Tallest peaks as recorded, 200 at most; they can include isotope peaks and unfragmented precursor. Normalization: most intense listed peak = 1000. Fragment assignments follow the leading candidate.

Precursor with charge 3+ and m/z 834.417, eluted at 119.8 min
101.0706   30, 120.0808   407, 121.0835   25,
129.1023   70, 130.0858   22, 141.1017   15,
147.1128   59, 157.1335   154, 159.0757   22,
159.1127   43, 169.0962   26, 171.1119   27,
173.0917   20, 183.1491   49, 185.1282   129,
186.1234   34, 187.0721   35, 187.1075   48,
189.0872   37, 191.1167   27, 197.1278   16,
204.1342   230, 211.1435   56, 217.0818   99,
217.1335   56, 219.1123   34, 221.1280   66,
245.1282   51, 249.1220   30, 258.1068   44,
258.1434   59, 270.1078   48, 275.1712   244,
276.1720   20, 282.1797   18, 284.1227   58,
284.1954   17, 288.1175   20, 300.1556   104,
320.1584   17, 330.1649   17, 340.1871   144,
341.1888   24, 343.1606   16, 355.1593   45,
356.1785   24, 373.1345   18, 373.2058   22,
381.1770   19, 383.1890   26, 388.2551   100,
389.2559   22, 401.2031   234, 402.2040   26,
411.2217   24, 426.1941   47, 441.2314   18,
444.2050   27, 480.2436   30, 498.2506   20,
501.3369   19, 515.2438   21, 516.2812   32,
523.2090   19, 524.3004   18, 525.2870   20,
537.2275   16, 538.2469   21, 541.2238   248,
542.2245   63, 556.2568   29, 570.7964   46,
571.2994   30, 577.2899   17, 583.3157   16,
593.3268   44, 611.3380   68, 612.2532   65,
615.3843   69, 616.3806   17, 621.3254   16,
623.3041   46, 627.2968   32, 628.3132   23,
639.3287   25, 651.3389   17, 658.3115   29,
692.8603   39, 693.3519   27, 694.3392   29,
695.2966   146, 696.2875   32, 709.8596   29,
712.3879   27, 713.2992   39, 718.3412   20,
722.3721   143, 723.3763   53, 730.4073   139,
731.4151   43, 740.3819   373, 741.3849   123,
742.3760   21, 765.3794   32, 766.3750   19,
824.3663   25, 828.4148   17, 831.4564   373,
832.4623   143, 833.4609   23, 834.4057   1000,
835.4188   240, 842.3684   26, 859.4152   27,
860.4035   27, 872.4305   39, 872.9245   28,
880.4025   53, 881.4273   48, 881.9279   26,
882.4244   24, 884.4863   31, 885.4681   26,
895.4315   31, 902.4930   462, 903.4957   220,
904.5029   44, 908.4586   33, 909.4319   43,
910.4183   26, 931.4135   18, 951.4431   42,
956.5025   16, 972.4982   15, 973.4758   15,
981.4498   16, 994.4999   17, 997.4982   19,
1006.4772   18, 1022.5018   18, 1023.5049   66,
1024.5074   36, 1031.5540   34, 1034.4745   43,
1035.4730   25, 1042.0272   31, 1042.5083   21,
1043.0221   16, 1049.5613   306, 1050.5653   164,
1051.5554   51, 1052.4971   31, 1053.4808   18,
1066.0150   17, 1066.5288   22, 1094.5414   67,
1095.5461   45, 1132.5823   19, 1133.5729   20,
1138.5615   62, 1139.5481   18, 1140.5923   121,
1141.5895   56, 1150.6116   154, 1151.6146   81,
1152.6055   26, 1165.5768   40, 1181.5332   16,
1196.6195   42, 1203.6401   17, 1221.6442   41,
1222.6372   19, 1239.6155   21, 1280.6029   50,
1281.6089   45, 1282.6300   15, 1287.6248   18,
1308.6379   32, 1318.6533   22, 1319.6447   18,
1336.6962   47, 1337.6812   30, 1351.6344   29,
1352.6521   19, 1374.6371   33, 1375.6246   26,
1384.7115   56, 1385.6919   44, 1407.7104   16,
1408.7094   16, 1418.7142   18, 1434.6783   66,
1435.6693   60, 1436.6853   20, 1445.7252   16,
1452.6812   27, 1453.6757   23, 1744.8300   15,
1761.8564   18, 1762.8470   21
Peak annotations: 147.1128 [y1+], 204.1342 [y2+], 275.1712 [y3+], 388.2551 [y4+], 501.3369 [y5+], 615.3843 [y6+], 730.4073 [y7+], 831.4564 [y8+], 902.4930 [y9+], 1049.5613 [y10+], 525.2870 [y10++], 1150.6116 [y11+], 1221.6442 [y12+], 1407.7104 [y14+], 1761.8564 [y18+], 881.4273 [y18++], 185.1282 [b2+], 300.1556 [b3+], 401.2031 [b4+], 498.2506 [b5+], 611.3380 [b6+], 740.3819 [b7+], 1023.5049 [b10+], 1094.5414 [b11+], 1165.5768 [b12+], 1280.6029 [b13+], 1351.6344 [b14+], 1452.6812 [b15+], 129.1023 [y1-H2O+], 130.0858 [y1-NH3+], 186.1234 [y2-H2O+], 187.1075 [y2-NH3+], 258.1434 [y3-NH3+], 884.4863 [y9-H2O+], 885.4681 [y9-NH3+], 1031.5540 [y10-H2O+], 516.2812 [y10-H2O++], 1133.5729 [y11-NH3+], 1203.6401 [y12-H2O+], 1318.6533 [y13-H2O+], 1744.8300 [y18-NH3+], 872.4305 [y18-H2O++], 1042.0272 [y21-H2O++], 1042.5083 [y21-NH3++], 383.1890 [b4-H2O+], 480.2436 [b5-H2O+], 593.3268 [b6-H2O+], 722.3721 [b7-H2O+], 1434.6783 [b15-H2O+], 157.1335 [a2+], 373.2058 [a4+], 712.3879 [a7+], 828.4148 [precursor-H2O+++], 141.1017 [internal PA-CO], 159.0757 [internal AD-CO], 169.0962 [internal PA], 173.0917 [internal AT], 183.1491 [internal PL-CO], 187.0721 [internal AD], 189.0872 [internal DT-CO], 191.1167 [internal FA-CO], 211.1435 [internal PL], 217.0818 [internal DT], 219.1123 [internal FA], 221.1280 [internal TF-CO], 249.1220 [internal TF], 258.1068 [internal ADA], 270.1078 [internal DAT-H2O], 284.1227 [internal PAD], 288.1175 [internal DAT], 320.1584 [internal ATF], 330.1649 [internal LDT], 340.1871 [internal PLE], 343.1606 [internal DNL], 355.1593 [internal PADA], 373.1345 [internal DAAD], 411.2217 [internal LEPA], 441.2314 [internal TPLE], 444.2050 [internal TDNL], 541.2238 [internal PADAAD], 623.3041 [internal PLEPAD], 120.0808 [imm F], 121.0835 [imm F isotope], 276.1720 [y3+ isotope], 341.1888 [internal PLE isotope], 389.2559 [y4+ isotope], 402.2040 [b4+ isotope], 542.2245 [internal PADAAD isotope], 723.3763 [b7-H2O+ isotope], 731.4151 [y7+ isotope], 741.3849 [b7+ isotope], 832.4623 [y8+ isotope], 833.4609 [y8+ 2nd isotope], 872.9245 [y18-H2O++ isotope], 881.9279 [y18++ isotope], 882.4244 [y18++ 2nd isotope], 903.4957 [y9+ isotope], 904.5029 [y9+ 2nd isotope], 1024.5074 [b10+ isotope], 1050.5653 [y10+ isotope], 1095.5461 [b11+ isotope], 1151.6146 [y11+ isotope], 1222.6372 [y12+ isotope], 1281.6089 [b13+ isotope], 1408.7094 [y14+ isotope], 1435.6693 [b15-H2O+ isotope], 1453.6757 [b15+ isotope], 1762.8470 [y18+ isotope]
Proposed peptide: ALDTPLEPADAADATFATDNLLAGK (99%)
Modified residues: none
Chemical formula: C109H173N27O40
Monoisotopic mass: 2500.2333 Da
Intensity explained: 66%
Bonds covered: 21 of 24
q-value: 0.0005
Measured neutral mass: 2500.229 Da
Specificity: one end was not made by the enzyme

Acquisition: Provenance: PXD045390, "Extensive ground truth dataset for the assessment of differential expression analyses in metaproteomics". For digestion, trypsin was used. Spectra were acquired by HCD fragmentation; the instrument was Orbitrap Exploris 480.